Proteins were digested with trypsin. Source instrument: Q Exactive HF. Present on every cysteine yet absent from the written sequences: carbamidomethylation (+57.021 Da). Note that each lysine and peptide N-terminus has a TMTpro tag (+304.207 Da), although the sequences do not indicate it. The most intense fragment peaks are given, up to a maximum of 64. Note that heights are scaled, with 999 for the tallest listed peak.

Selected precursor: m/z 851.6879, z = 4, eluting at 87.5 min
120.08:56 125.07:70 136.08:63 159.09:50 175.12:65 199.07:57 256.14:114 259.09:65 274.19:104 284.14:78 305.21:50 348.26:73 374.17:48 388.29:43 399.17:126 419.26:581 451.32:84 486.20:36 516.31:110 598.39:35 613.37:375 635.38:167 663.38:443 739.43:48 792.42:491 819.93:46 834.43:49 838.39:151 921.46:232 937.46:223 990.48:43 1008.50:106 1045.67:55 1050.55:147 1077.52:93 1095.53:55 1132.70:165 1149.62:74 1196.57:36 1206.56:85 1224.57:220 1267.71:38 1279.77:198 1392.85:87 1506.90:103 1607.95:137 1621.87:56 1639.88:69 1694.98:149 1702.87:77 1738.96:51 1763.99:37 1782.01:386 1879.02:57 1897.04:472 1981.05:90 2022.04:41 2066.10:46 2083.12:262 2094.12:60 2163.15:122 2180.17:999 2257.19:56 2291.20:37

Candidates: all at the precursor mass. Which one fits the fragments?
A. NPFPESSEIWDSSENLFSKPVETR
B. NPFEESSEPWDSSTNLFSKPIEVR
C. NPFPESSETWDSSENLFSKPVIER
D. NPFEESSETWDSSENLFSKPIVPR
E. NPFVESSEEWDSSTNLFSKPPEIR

B, peptide NPFEESSEPWDSSTNLFSKPIEVR. Matched fragment ions of the b and y series: 5 for A, 22 for B, 10 for C, 10 for D and 4 for E.

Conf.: 99%
Peak labels:
immonium F 120.08
immonium W 159.09
y1 175.12
PW-CO internal 256.14
EE internal 259.09
y2 274.19
PW internal 284.14
whole tag 305.21
PFE internal 374.17
PWD internal 399.17
b1 419.26
PWDS internal 486.20
b2 516.31
y5 613.37
a3 635.38
b3 663.38
b4 792.42
b5 921.46
b6-H2O 990.48
b6 1008.50
y6 1045.67
b7-H2O 1077.52
b7 1095.53
y7 1132.70
a8 1196.57
b8-H2O 1206.56
b8 1224.57
y8 1279.77
y9 1392.85
y10 1506.90
y11 1607.95
y12 1694.98
y13-H2O 1763.99
y13 1782.01
y14-H2O 1879.02
y14 1897.04
y15-NH3 2066.10
y15 2083.12
y16-NH3 2163.15
y16 2180.17
y17-H2O 2291.20